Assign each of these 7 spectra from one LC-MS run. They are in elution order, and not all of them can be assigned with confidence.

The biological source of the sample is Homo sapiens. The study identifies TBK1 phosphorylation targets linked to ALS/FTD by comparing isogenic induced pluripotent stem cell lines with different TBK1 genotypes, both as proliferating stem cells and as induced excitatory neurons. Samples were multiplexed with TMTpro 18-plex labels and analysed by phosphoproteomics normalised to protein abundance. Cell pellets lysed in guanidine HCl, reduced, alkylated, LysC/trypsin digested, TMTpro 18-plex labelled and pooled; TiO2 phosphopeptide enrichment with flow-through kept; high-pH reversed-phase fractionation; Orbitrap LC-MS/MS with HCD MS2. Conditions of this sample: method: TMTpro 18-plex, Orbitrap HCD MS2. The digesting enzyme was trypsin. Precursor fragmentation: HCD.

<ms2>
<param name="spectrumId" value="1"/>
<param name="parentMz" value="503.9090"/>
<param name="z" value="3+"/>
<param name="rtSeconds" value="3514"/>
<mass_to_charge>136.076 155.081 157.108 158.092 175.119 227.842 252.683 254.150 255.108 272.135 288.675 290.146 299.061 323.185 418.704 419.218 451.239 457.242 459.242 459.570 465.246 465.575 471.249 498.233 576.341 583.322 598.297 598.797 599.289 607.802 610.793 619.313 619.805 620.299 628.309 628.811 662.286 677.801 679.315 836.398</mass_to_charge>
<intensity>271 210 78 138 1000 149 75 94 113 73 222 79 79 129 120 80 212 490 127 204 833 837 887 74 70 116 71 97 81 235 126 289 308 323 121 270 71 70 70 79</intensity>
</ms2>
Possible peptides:
1) [TMTpro]-RDS[Phospho]ASYRDR, probability 0.95
Share of listed intensity explained: 41%; From protein: Probable ATP-dependent RNA helicase DDX17 (DDX17, Q92841)
Peak annotations: 136.076 = Imm-Y, 157.108 = y1-H2O, 158.092 = y1-NH3, 175.119 = y1, 272.135 = y2-H2O, 288.675 = b2++, 290.146 = y2, 323.185 = b3-H3PO4++, 418.704 = y7-H3PO4++, 471.249 = parent-H3PO4+++, 498.233 = parent-NH3+++, 576.341 = b2, 610.793 = b7++, 619.313 = b8-H3PO4++, 679.315 = y5-NH3, 836.398 = y7-H3PO4

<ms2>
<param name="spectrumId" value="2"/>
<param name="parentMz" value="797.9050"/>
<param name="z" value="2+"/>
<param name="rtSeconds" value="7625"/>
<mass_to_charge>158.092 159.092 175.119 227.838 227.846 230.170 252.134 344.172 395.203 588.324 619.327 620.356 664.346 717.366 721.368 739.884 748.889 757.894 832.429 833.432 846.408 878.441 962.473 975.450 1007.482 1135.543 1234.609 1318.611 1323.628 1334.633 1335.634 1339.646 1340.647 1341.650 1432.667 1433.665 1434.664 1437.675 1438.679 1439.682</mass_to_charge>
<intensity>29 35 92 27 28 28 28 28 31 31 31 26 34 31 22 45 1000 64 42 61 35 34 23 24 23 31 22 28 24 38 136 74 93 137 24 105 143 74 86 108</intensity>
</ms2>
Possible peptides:
1) [TMTpro]-SVEEEEQVWR, probability 0.90
Share of listed intensity explained: 15%; From protein: Ribosome-binding protein 1 (RRBP1, Q9P2E9)
Peak annotations: 158.092 = y1-NH3, 159.092 = Imm-W, 175.119 = y1, 344.172 = y2-NH3, 588.324 = y4, 620.356 = b3, 717.366 = y5, 846.408 = y6, 878.441 = b5, 975.450 = y7, 1007.482 = b6, 1135.543 = b7, 1234.609 = b8

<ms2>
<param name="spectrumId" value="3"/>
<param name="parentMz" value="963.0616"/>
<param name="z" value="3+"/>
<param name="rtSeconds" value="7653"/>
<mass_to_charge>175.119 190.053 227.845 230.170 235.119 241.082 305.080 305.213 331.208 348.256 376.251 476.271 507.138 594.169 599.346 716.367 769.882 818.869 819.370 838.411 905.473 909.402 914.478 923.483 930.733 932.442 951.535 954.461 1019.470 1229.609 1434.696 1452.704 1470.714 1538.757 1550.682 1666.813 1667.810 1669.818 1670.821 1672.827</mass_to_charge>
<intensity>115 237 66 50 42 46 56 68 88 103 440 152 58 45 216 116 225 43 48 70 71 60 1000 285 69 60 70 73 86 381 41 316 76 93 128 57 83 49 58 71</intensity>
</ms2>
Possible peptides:
1) [Acetyl]-M[Oxidation]DSDSC[Carbamidomethyl]AAAFHPEEYS[Phospho]PSC[Carbamidomethyl]K[TMTpro]R, probability 0.90
Share of listed intensity explained: 25%; From protein: PHD finger protein 13 (PHF13, Q86YI8)
Peak annotations: 175.119 = y1, 190.053 = b1, 241.082 = b2-CH4SO, 305.080 = b2, 305.213 = intact tag, 476.271 = y5++, 507.138 = b4, 594.169 = b5, 769.882 = y10-H3PO4++, 818.869 = y10++, 819.370 = y10++ isotope, 838.411 = y11-H3PO4++, 951.535 = y5, 1538.757 = y10-H3PO4

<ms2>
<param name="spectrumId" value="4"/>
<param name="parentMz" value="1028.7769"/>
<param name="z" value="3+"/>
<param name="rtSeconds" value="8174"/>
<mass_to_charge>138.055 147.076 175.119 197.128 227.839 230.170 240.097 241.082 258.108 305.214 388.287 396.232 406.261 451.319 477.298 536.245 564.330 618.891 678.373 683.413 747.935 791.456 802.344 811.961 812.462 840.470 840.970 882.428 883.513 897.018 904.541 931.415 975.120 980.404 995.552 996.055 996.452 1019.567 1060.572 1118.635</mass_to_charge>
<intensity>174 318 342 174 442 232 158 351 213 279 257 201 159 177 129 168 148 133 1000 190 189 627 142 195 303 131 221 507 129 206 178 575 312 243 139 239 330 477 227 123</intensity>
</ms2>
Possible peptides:
1) [TMTpro]-TASNIIDVSAADS[Phospho]QGM[Oxidation]EQHEYM[Oxidation]DR, probability 0.40
2) [TMTpro]-TASNIIDVSAADSQGM[Oxidation]EQHEY[Phospho]M[Oxidation]DR, probability 0.25
3) [TMTpro]-TASNIIDVS[Phospho]AADSQGM[Oxidation]EQHEYM[Oxidation]DR, probability 0.25
From protein: Ragulator complex protein LAMTOR1 (LAMTOR1, Q6IAA8)
Peak annotations (first sequence): 175.119 = y1, 258.108 = AAD internal, 305.214 = intact tag, 406.261 = b1, 477.298 = b2, 536.245 = y4-CH4SO, 564.330 = b3, 678.373 = b4, 791.456 = b5, 802.344 = y6-CH4SO, 904.541 = b6, 1019.567 = b7, 1118.635 = b8

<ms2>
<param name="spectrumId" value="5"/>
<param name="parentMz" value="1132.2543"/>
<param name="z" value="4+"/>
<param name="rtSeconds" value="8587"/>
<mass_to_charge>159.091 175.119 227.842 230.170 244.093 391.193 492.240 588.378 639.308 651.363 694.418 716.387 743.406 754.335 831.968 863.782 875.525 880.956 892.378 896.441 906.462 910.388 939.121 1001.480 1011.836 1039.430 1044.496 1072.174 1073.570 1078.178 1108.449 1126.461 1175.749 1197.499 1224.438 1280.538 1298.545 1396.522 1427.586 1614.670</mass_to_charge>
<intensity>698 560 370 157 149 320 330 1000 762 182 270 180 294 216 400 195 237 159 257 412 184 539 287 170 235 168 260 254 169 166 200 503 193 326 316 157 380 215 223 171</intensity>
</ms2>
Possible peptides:
1) [TMTpro]-RAAAK[TMTpro]S[Phospho]PDLSNQNSDQANEEWETASESS[Phospho]DFTSER, probability 0.65
2) [TMTpro]-RAAAK[TMTpro]S[Phospho]PDLSNQNSDQANEEWETASES[Phospho]SDFTSER, probability 0.20
From protein: Protein PRRC2A (PRRC2A, P48634)
Peak annotations (first sequence): 159.091 = Imm-W, 175.119 = y1, 244.093 = DQ internal, 391.193 = y3, 492.240 = y4, 588.378 = b6-H3PO4++, 639.308 = y5, 694.418 = b8-H3PO4++, 743.406 = b8++, 754.335 = y6, 910.388 = y8-H3PO4, 939.121 = b20+++, 1039.430 = y9-H3PO4, 1073.570 = b15-H3PO4++, 1126.461 = y10-H3PO4, 1175.749 = b6-H3PO4, 1197.499 = y11-H3PO4, 1224.438 = y10, 1298.545 = y12-H3PO4, 1396.522 = y12, 1427.586 = y13-H3PO4

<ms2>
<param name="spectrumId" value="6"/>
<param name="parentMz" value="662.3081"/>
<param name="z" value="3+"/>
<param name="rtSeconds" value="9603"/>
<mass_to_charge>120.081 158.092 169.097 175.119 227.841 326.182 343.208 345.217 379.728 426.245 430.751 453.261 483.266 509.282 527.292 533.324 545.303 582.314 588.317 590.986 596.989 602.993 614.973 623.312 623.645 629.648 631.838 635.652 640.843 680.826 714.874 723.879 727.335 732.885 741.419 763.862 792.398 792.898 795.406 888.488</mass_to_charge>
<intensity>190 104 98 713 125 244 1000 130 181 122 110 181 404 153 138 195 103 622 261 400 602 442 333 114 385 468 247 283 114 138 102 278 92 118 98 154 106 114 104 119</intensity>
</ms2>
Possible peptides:
1) [TMTpro]-LDRS[Phospho]FLEDTT[Phospho]PAR, probability 0.95
Share of listed intensity explained: 43%; From protein: Rab-like protein 6 (RABL6, Q3YEC7)
Peak annotations: 120.081 = Imm-F, 158.092 = y1-NH3, 169.097 = PA internal, 175.119 = y1, 326.182 = y3-NH3, 343.208 = y3, 345.217 = b3++, 379.728 = b4-H3PO4++, 426.245 = y4-H3PO4, 453.261 = b5-H3PO4++, 527.292 = y5-H3PO4, 533.324 = b2, 623.312 = b7++, 629.648 = parent-H3PO4+++, 631.838 = b8-H3PO4++, 680.826 = b8++

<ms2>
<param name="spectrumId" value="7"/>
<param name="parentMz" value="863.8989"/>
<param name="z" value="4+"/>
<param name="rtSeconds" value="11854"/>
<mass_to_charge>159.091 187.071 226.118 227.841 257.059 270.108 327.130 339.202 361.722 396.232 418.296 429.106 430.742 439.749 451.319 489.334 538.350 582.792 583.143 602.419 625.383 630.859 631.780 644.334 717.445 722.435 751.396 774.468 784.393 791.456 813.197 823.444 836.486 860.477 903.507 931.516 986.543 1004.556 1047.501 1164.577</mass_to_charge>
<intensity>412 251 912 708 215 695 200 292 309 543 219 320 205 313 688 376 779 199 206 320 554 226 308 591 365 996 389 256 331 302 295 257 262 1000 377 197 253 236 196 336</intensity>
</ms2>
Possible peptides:
1) [TMTpro]-LALDGETLGEEEQEDEQPPWAS[Phospho]PSPTSR, probability 0.90
Share of listed intensity explained: 29%; From protein: Protein scribble homolog (SCRIB, Q14160)
Peak annotations: 159.091 = Imm-W, 418.296 = b1, 489.334 = b2, 582.792 = y11-H3PO4++, 602.419 = b3, 631.780 = y11++, 644.334 = y6, 717.445 = b4, 774.468 = b5, 784.393 = y8-H3PO4, 903.507 = b6, 986.543 = b7-H2O, 1004.556 = b7, 1164.577 = y11-H3PO4